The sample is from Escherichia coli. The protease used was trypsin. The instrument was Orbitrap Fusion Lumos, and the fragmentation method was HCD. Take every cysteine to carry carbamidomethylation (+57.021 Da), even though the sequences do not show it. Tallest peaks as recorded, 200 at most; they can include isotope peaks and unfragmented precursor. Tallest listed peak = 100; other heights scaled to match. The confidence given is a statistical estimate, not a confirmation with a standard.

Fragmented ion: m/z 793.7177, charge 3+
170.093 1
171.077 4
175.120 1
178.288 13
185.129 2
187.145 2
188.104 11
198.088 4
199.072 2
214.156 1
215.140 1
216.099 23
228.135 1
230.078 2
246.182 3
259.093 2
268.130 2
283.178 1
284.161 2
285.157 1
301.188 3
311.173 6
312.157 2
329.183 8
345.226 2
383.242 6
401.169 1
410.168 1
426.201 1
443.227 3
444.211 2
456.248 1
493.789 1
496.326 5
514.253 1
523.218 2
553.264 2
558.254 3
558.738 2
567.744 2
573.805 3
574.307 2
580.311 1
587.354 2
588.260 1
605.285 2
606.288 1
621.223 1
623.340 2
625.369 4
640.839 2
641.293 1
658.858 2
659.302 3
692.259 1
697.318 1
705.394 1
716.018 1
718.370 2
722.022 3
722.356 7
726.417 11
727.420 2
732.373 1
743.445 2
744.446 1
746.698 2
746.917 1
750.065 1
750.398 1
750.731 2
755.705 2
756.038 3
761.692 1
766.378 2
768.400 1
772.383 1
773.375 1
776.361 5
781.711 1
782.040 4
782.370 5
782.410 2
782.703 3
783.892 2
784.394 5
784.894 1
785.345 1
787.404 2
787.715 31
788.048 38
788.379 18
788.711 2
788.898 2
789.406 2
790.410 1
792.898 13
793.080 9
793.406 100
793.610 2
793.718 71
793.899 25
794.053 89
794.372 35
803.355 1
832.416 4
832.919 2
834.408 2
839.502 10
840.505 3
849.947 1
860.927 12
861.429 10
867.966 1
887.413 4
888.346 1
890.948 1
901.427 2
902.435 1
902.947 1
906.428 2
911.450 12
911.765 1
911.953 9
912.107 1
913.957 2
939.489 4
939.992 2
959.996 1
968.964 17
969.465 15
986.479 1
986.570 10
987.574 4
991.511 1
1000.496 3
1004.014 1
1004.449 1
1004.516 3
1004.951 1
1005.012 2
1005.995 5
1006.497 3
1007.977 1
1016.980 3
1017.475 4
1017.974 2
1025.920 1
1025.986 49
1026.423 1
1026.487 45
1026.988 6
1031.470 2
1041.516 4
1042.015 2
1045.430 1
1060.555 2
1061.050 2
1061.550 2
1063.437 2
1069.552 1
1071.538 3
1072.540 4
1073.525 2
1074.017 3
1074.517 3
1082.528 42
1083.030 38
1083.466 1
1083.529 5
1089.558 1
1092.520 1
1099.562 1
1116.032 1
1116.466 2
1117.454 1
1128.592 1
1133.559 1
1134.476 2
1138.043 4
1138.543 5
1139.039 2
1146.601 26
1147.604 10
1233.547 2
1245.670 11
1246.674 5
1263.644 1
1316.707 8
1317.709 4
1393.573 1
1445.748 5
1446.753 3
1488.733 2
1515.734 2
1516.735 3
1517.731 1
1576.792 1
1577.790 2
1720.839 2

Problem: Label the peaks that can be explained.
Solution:
187.15 internal TL-28
188.10 a2
198.09 b2-18
199.07 b2-17
215.14 internal TL
216.10 b2
228.14 internal LN
230.08 internal ND
246.18 y2
301.19 a3
311.17 b3-18
312.16 b3-17
329.18 b3
383.24 y3
426.20 b4-17
443.23 b4
444.21 internal TLND
493.79 y8^2
496.33 y4
558.25 b5
573.81 y9^2
574.31 y9^2 13C
623.34 y10^2
625.37 y5
641.29 b6-18
658.86 y11^2
659.30 b6
722.02 y19^3
722.36 y19^3 13C
726.42 y6
727.42 y6 13C
755.71 y20^3
756.04 y20^3 13C
785.35 b8-18
787.72 prec-18^3
788.05 prec-18^3 13C
788.38 prec-18^3 13C2
788.71 prec-18^3 13C3
788.90 y13^2
789.41 y13^2 13C
793.72 prec^3
794.05 prec^3 13C
803.36 b8
832.42 y14^2
832.92 y14^2 13C
839.50 y7
840.51 y7 13C
860.93 y15^2
861.43 y15^2 13C
911.45 y16^2
911.95 y16^2 13C
968.96 y17^2
969.47 y17^2 13C
986.57 y8
987.57 y8 13C
1016.98 y18-18^2
1017.48 y18-17^2
1017.97 y18-17^2 13C
1025.99 y18^2
1026.49 y18^2 13C
1026.99 y18^2 13C2
1045.43 b10-18
1063.44 b10
1073.53 y19-18^2
1074.02 y19-18^2 13C
1074.52 y19-18^2 13C2
1082.53 y19^2
1083.03 y19^2 13C
1083.53 y19^2 13C2
1116.47 b11-18
1117.45 b11-17
1128.59 y9-18
1134.48 b11
1146.60 y9
1147.60 y9 13C
1233.55 b12
1245.67 y10
1246.67 y10 13C
1316.71 y11
1317.71 y11 13C
1393.57 b13
1445.75 y12
1446.75 y12 13C
1576.79 y13
1577.79 y13 13C
1720.84 y15

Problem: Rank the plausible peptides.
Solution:
  NTLNDTGSMEAVCFLTELHVK (99%)